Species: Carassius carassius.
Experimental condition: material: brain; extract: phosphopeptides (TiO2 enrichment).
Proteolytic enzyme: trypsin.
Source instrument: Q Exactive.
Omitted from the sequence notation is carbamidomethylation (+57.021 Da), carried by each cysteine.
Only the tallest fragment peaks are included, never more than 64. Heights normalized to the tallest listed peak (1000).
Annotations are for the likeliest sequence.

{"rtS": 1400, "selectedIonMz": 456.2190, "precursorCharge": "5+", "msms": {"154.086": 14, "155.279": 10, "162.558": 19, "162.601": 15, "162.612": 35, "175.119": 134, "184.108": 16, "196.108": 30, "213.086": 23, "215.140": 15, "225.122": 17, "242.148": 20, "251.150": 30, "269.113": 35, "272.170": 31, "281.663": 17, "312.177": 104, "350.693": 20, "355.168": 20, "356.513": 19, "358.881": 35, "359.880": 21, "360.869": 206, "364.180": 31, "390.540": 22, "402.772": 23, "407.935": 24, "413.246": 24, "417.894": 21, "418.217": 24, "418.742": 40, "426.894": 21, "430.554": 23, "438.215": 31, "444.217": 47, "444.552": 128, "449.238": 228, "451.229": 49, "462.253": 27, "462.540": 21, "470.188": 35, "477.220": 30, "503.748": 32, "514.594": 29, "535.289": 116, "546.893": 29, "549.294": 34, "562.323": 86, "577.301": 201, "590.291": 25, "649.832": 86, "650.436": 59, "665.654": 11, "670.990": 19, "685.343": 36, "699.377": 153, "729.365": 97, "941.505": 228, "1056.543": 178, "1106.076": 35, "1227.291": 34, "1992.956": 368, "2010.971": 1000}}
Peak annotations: y1 (175.119), y3^2 (225.122), y4^2 (281.663), y2 (312.177), y9^3 (390.540), y3 (449.238), y7-H2O^2 (462.253), y12^3 (514.594), y4 (562.323), y10^2 (649.832), y5 (699.377), y7 (941.505), y8 (1056.543)
Likeliest peptide: VPS[+79.9663]KEDDKEIDLEHLHHR (confidence 99%)
Molecular formula: C94H150N29O35P
Calculated mass: 2276.0587 Da
Cleavages seen: 10 of 17
Measured neutral mass: 2276.059 Da
Residues whose order the peaks leave open: V1-D6, D7-K8, L12-E13